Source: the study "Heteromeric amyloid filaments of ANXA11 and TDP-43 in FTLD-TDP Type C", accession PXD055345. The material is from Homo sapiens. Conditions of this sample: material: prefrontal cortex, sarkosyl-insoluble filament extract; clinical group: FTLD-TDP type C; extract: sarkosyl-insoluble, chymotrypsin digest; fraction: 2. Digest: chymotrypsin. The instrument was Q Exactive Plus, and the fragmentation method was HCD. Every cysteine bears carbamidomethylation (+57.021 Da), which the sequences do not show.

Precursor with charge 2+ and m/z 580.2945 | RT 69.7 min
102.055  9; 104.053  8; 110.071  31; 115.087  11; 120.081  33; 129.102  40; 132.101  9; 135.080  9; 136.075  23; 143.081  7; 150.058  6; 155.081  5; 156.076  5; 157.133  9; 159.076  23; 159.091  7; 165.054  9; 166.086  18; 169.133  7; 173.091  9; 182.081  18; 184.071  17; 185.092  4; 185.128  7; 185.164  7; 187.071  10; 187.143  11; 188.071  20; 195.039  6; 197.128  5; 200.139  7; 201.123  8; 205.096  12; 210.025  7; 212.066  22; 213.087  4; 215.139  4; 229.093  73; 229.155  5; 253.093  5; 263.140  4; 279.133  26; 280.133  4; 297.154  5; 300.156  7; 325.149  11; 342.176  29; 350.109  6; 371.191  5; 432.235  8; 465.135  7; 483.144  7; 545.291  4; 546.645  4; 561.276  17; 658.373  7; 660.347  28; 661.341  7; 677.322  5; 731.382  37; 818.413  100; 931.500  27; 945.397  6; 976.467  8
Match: NNLSAVERAW [99%]
Modifications: none
Chemical formula: C50H78N16O16
Theoretical neutral mass: 1158.5782 Da
Precursor error: -3.2 ppm
Protein: Adenosine receptor A1 (ADORA1, P30542)
Neutral mass: 1158.574 Da
Residues the ladder does not order: R8-A9
Peak identities: immonium E = 102.055, internal SA = 159.076, immonium W = 159.091, internal LS = 201.123, y1 = 205.096, b2-NH3 = 212.066, b2 = 229.093, internal AVE = 300.156, b3-NH3 = 325.149, b3 = 342.176, y3 = 432.235, y4 = 561.276, y5 = 660.347, y6 = 731.382, y7 = 818.413, y8 = 931.500